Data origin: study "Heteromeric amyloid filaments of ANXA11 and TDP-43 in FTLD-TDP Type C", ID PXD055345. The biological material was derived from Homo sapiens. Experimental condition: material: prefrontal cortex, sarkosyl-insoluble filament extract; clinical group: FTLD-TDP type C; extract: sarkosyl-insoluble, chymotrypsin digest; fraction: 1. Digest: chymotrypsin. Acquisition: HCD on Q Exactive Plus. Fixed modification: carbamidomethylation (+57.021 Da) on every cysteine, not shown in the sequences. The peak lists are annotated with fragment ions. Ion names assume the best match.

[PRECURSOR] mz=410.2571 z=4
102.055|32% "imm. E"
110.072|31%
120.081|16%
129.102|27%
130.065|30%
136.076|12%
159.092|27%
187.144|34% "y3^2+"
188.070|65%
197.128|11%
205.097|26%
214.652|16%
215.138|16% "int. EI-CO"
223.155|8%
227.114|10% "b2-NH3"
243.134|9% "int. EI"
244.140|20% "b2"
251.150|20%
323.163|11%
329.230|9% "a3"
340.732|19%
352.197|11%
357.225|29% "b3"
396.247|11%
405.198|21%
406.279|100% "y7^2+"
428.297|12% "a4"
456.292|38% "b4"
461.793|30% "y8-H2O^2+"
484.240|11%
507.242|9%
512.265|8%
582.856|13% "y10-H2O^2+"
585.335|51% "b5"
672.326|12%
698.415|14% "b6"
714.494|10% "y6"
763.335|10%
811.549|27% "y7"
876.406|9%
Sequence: SRLVEIEPGKRIKL - firm, 99%
PTMs: none
Molecular formula: C73H132N22O20
Calculated monoisotopic mass: 1636.9988 Da
Share of listed intensity explained: 52%
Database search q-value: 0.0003
Protein: Ras-related protein Rab-39B (RAB39B, Q96DA2)